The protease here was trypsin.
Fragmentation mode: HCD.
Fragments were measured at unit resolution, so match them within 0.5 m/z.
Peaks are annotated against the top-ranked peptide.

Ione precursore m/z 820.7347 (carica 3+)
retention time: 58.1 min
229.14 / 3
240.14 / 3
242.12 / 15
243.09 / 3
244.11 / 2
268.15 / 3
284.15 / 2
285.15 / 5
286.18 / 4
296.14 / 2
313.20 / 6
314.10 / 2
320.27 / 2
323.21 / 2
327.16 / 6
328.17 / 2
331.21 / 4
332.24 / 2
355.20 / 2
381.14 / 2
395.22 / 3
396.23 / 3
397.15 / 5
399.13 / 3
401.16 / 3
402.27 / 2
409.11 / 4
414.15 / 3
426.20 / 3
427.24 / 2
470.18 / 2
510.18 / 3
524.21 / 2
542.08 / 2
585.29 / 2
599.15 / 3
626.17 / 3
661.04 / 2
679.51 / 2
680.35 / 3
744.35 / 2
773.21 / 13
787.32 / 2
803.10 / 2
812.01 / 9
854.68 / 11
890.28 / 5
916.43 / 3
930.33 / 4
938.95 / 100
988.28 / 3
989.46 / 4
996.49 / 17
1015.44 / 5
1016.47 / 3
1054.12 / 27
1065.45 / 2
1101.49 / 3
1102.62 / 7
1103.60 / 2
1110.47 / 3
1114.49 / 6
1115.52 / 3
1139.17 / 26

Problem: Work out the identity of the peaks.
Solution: y(16)^2 = 938.95; b(3) = 242.12; y(13)^2 = 773.21; y(14)^2 = 854.68; b(11) = 1102.62; y(2)-H2O = 313.20; y(2) = 331.21; b(9) = 916.43; b(4) = 355.20; b(11) M+1 = 1103.60

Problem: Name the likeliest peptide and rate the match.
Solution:
1) ALGIDDPAYGEYLGEFFAAERR - very strong, 99%